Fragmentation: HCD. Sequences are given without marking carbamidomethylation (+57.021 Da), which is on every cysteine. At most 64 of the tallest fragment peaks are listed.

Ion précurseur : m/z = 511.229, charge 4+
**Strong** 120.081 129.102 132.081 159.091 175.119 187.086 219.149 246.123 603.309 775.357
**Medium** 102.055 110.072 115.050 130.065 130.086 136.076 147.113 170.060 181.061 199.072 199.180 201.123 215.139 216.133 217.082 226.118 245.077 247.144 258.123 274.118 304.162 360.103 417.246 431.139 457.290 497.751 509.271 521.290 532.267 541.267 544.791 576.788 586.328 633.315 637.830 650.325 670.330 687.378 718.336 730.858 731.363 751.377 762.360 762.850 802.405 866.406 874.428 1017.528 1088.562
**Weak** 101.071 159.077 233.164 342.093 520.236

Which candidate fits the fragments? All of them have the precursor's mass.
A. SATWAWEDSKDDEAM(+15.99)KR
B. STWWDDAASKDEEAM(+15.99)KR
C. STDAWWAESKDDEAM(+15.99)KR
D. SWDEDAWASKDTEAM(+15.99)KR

D

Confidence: firm
Explained peaks:
102.055,imm. E
159.091,imm. W
175.119,y1+
246.123,a2+
274.118,b2+
342.093,int(DED-H2O)
360.103,int(DED)
431.139,int(DEDA)
457.290,y4-CH4SO+
497.751,y8++
509.271,y9-CH4SO++
521.290,y4+
532.267,y9-H2O++
541.267,y9++
544.791,y10-CH4SO++
576.788,y10++
586.328,y5-CH4SO+
650.325,y5+
687.378,y6-CH4SO+
730.858,y13-CH4SO++
731.363,y13-CH4SO++ isotope
751.377,y6+
762.850,y13++
802.405,y7-CH4SO+
866.406,y7+
1017.528,y9-CH4SO+
1088.562,y10-CH4SO+